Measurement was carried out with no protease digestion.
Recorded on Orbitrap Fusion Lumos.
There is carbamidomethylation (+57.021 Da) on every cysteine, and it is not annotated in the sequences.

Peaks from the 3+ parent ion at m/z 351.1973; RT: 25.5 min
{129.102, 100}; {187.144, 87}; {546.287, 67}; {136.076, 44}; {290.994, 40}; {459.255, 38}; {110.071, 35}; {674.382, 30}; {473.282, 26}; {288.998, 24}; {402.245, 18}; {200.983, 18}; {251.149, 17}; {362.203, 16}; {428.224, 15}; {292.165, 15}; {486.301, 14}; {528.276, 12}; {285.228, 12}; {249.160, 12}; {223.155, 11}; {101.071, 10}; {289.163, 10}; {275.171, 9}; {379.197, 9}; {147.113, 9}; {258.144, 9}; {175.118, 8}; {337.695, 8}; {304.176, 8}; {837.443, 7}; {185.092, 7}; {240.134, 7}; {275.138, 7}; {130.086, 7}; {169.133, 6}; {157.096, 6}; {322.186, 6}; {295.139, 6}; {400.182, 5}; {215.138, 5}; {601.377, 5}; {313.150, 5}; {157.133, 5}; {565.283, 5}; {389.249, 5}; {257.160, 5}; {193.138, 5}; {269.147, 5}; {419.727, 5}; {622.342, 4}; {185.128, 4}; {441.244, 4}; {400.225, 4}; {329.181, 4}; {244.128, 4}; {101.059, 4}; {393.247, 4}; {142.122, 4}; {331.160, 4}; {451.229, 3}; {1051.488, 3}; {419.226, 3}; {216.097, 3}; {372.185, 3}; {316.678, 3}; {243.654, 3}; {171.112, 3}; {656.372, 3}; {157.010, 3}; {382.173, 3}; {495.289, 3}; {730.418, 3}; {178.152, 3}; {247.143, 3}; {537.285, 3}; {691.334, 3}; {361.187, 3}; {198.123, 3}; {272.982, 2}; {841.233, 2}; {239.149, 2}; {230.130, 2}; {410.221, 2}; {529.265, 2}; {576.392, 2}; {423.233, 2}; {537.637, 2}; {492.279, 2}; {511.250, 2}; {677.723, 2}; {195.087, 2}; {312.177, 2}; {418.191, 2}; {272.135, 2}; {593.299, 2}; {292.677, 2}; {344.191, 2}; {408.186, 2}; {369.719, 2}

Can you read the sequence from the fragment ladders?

The precursor at m/z 351.1973 with charge 3+ has a neutral mass of 1050.570 Da.

Starting from water plus a proton (19.018), the y series reads from the C-terminus:
y1 147.113: +128.095 = K
y2 275.171: +128.058 = Q
y3 362.203: +87.032 = S
y4 459.255: +97.052 = P
y5 546.287: +87.032 = S
y6 674.382: +128.095 = K
y7 837.443: +163.061 = Y
From the final y ion to the whole peptide (MH+): 214.13 = possibly L/I + T (order not shown)

Together the steps give <214.13>YKSPSQK, with each open stretch written as its mass.

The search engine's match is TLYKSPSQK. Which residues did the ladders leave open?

214.13 = TL (calculated 214.132)
The peptide's calculated mass is 1050.571 Da.

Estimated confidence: 99%
Interpreted peaks: 101.071 is Q immonium, 129.102 is y1-H2O, 130.086 is y1-NH3, 136.076 is Y immonium, 147.113 is y1, 187.144 is a2, 215.138 is b2, 230.130 is y4++, 257.160 is y2-H2O, 258.144 is y2-NH3, 275.171 is y2, 295.139 is internal PSQ-H2O, 313.150 is internal PSQ, 329.181 is y6-NH3++, 337.695 is y6++, 344.191 is y3-H2O, 361.187 is internal YKS-H2O, 362.203 is y3, 379.197 is internal YKS, 400.182 is internal SPSQ, 410.221 is y7-H2O++, 419.226 is y7++, 441.244 is y4-H2O, 459.255 is y4, 492.279 is internal LYKS, 528.276 is y5-H2O, 529.265 is y5-NH3, 546.287 is y5, 656.372 is y6-H2O, 674.382 is y6, 837.443 is y7